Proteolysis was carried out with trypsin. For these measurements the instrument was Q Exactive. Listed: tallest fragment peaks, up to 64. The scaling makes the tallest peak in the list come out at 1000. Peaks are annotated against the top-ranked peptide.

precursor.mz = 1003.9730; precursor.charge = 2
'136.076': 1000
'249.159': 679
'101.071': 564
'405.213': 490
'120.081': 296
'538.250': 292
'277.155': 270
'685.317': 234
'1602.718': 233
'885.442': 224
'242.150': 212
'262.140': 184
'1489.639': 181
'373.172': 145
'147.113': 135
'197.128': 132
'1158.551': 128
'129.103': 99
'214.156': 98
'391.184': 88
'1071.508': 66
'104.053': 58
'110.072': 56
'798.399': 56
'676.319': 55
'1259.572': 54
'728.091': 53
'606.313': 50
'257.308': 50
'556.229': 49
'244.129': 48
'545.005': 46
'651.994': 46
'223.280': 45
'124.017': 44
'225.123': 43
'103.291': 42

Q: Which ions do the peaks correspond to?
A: 147.113 -> y(1) +K; 262.140 -> y(2) +D; 391.184 -> y(3) +E; 538.250 -> y(4) +F; 685.317 -> y(5) +F; 798.399 -> y(6) +L; 885.442 -> y(7) +S; 1071.508 -> y(8) +W; 1158.551 -> y(9) +S; 1259.572 -> y(10) +T; 1489.639 -> y(12) +DD; 1602.718 -> y(13) +L; 277.155 -> b(2) +YL; 405.213 -> b(3) +Q; 129.103 -> y(1)-H2O; 244.129 -> y(2)-H2O; 373.172 -> y(3)-H2O; 249.159 -> a(2); 214.156 -> internal-LQ-CO; 242.150 -> internal-LQ; 101.071 -> immonium Q; 120.081 -> immonium F; 136.076 -> immonium Y

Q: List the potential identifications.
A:
1) YLQLDDTSWSLFFEDK	99%

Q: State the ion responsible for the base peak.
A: That's immonium Y at m/z 136.076, in other words the immonium ion of tyrosine.

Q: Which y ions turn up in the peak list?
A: y1, y2, y3, y4, y5, y6, y7, y8, y9, y10, y12 and y13.

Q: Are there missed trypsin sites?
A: No missed cleavages.

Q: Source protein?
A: Uncharacterized protein YxjH (yxjH, P42319), residues 194 to 209.